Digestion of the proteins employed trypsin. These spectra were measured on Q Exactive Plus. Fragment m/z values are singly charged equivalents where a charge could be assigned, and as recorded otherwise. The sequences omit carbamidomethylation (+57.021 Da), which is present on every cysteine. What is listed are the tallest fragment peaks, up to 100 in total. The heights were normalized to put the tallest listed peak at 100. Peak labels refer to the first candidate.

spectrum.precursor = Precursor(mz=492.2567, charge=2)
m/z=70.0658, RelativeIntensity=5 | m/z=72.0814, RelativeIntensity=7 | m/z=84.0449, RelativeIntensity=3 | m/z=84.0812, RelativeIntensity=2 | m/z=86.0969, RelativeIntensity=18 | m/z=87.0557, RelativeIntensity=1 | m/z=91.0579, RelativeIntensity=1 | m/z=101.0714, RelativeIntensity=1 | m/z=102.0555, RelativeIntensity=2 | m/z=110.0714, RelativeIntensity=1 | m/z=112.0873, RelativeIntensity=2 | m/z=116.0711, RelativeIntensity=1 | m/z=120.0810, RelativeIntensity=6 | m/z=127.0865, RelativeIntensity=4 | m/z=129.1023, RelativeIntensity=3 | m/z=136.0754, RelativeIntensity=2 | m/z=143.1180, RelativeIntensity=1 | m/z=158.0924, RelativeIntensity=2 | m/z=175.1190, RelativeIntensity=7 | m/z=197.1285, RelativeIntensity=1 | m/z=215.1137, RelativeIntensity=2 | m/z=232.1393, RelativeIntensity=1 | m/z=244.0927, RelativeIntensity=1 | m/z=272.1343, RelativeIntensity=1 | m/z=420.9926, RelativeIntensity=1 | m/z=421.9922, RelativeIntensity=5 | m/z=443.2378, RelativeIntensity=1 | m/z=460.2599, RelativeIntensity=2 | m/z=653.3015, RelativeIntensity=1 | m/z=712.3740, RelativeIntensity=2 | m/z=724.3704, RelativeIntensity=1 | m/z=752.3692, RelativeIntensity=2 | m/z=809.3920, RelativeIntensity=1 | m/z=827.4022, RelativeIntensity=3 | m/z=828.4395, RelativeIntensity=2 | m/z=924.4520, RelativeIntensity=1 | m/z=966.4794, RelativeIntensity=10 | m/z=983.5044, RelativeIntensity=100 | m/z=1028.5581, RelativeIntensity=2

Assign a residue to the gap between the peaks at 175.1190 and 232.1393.
Peak-to-peak difference 57.0203; matches glycine (G), residue mass 57.0215.

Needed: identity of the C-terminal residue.
R = arginine.

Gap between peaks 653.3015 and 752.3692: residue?
Gap of 99.0677 observed, consistent with residue mass 99.0684 for valine (V).

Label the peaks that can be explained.
175.12 (y1), 232.14 (y2), 712.37 (y6), 827.40 (y7), 272.13 (b2), 653.30 (b5), 752.37 (b6), 809.39 (b7), 158.09 (y1-NH3), 215.11 (y2-NH3), 724.37 (a6), 983.50 (precursor), 72.08 (imm V), 112.09 (imm R-NH3), 120.08 (imm F)

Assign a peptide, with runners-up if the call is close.
RDFSFVGR (99%)